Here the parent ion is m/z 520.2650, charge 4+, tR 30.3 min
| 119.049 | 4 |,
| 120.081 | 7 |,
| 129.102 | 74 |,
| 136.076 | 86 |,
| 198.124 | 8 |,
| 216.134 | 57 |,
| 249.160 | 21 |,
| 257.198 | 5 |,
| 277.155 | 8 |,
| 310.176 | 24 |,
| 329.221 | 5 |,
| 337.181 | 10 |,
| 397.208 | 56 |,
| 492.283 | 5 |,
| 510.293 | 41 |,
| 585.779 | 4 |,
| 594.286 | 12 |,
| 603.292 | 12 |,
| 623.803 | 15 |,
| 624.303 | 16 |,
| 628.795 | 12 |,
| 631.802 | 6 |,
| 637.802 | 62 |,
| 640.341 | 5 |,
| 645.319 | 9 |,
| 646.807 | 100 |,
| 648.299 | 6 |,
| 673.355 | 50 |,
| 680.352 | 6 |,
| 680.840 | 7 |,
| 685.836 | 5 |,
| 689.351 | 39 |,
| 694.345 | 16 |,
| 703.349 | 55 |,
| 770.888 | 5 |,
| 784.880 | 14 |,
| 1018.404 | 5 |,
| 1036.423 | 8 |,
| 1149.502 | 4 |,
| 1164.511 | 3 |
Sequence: KKDTGDTRESSSIYISKY, probability 0.90
Calculated mass: 2077.0328 Da; Explained intensity: 82%; Bonds covered: 8 of 17; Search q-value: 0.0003; From protein: UDP-glucose 6-dehydrogenase (UGDH, O60701); Precursor neutral mass: 2077.031 Da; Residues whose order the peaks leave open: D3-D6, T7-S11, K17-Y18
Fragment annotation:
| m/z | ion |
|---|---|
| 129.102 | b2++ |
| 136.076 | imm. Y |
| 198.124 | internal SK-H2O |
| 216.134 | internal SK |
| 249.160 | internal IY-CO |
| 257.198 | b2 |
| 277.155 | internal IY |
| 310.176 | y2 |
| 329.221 | internal ISK |
| 337.181 | y5++ |
| 397.208 | y3 |
| 492.283 | y4-H2O |
| 510.293 | y4 |
| 594.286 | b11-H2O++ |
| 603.292 | b11++ |
| 637.802 | b12-H2O++ |
| 645.319 | b6 |
| 646.807 | b12++ |
| 673.355 | y5 |
| 694.345 | b13-H2O++ |
| 703.349 | b13++ |
| 784.880 | b14++ |

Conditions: The study covers Escherichia coli and Homo sapiens. Sample conditions: strain: A549; material: cells. A protease was not used on the sample before the peptides were measured. Acquisition: HCD on Orbitrap Exploris 480.